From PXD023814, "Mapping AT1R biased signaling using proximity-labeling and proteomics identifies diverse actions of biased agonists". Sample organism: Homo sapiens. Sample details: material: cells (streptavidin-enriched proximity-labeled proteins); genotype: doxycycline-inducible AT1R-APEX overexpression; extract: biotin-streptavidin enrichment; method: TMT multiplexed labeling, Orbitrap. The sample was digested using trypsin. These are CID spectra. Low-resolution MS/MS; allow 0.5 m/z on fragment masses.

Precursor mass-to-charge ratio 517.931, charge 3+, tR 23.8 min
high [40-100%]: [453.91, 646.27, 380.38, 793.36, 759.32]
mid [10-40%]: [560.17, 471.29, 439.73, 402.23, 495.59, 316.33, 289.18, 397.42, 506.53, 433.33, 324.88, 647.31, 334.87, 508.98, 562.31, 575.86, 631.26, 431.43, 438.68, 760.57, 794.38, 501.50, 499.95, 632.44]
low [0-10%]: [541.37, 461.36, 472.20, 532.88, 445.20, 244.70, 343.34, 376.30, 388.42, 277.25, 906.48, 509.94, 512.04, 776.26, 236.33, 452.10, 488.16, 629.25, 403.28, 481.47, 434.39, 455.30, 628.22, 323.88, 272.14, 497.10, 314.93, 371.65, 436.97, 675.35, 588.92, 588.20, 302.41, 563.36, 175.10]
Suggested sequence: [+229.1629]-IQC[+57.0215]QFEDLNR, near certain, 99%
Modifications: a TMT 6/10/11-plex tag on the N-terminus and carbamidomethylation on C3
Elemental formula: C63[13C]4H107N18[15N]O21S
Calculated monoisotopic mass: 1550.7714 Da
Bonds covered: 8 of 9
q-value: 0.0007
Protein match: Guanine nucleotide-binding protein G(i) subunit alpha-3 (GNAI3, P08754)
Taxon: Homo sapiens
Observed mass: 1550.771 Da
Matched peaks: 175.10 y1; 272.14 y2-NH3; 289.18 y2; 316.33 b3(2+); 323.88 y5(2+); 343.34 b1; 380.38 b4(2+); 397.42 y6(2+); 402.23 y3; 403.28 y3+i; 453.91 b5(2+); 461.36 y7(2+); 471.29 b2; 472.20 b2+i; 541.37 y8(2+); 575.86 b7(2+); 629.25 y5-NH3; 631.26 b3; 646.27 y5; 647.31 y5+i; 759.32 b4; 793.36 y6; 794.38 y6+i; 906.48 b5